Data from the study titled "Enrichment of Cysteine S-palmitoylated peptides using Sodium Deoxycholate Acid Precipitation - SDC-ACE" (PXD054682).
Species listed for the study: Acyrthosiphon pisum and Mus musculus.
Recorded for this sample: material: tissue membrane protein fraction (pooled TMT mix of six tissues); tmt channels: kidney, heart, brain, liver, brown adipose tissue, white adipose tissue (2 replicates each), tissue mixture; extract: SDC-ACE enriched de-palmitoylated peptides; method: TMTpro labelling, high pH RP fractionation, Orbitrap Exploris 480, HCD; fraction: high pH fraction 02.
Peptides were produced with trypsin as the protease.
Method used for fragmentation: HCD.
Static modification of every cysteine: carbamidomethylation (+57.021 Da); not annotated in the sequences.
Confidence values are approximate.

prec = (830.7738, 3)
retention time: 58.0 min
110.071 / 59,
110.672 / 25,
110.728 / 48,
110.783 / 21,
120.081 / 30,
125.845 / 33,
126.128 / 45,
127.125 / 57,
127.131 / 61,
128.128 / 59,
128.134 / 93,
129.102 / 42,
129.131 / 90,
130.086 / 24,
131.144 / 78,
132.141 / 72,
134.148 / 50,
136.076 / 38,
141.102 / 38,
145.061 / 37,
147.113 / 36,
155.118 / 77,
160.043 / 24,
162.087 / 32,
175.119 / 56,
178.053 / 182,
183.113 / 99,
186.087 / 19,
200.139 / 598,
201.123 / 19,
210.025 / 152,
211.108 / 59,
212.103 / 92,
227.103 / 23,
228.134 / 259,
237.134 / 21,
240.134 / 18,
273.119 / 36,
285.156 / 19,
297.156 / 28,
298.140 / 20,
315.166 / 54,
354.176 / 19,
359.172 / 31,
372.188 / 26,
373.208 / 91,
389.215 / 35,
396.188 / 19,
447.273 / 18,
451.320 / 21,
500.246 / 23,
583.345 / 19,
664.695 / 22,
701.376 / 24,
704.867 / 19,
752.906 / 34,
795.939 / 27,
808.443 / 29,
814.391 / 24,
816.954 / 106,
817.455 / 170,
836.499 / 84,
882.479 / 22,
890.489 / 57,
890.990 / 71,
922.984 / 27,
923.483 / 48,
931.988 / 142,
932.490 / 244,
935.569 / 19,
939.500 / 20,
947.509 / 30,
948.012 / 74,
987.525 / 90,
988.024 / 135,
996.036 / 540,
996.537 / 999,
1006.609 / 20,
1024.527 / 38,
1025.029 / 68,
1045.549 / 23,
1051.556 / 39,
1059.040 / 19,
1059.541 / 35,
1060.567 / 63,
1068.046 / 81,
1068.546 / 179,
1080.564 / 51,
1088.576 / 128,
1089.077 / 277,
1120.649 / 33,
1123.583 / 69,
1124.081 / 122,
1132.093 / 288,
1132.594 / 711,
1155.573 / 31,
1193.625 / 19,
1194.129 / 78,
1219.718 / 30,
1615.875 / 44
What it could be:
1. NLSGQPNFPCRVNAVPRPIPEK, very high
Mods: only the fixed ones | Calculated mass: 2489.2961 Da | Precursor error: +1.4 ppm | Protein: Transmembrane 9 superfamily member 3 (Tm9sf3, Q9ET30) | Position in protein: 417-438 | Protein's organism: Mus musculus
Peak assignments: imm F at 120.081; y1-H2O at 129.102; y1-NH3 at 130.086; y1 at 147.113; a2 at 200.139; b2-NH3 at 211.108; b2 at 228.134; int(SGQ) at 273.119; int(VNA) at 285.156; b3-H2O at 297.156; b3-NH3 at 298.140; b3 at 315.166; b4-H2O at 354.176; int(PNF) at 359.172; b4 at 372.188; y3 at 373.208; b5 at 500.246; y5 at 583.345; y14-NH3^2 at 808.443; y14^2 at 816.954; y14^2+i at 817.455; y7 at 836.499; y15^2 at 890.489; y15^2+i at 890.990; y8 at 935.569; y16^2 at 947.509; y17-NH3^2 at 987.525; y17-NH3^2+i at 988.024; y17^2 at 996.036; y17^2+i at 996.537; y9 at 1006.609; y18-NH3^2 at 1051.556; y19^2 at 1088.576; y19^2+i at 1089.077; y10 at 1120.649; y20-NH3^2 at 1123.583; y20-NH3^2+i at 1124.081; y20^2 at 1132.093; y20^2+i at 1132.594; y11 at 1219.718; y14-NH3 at 1615.875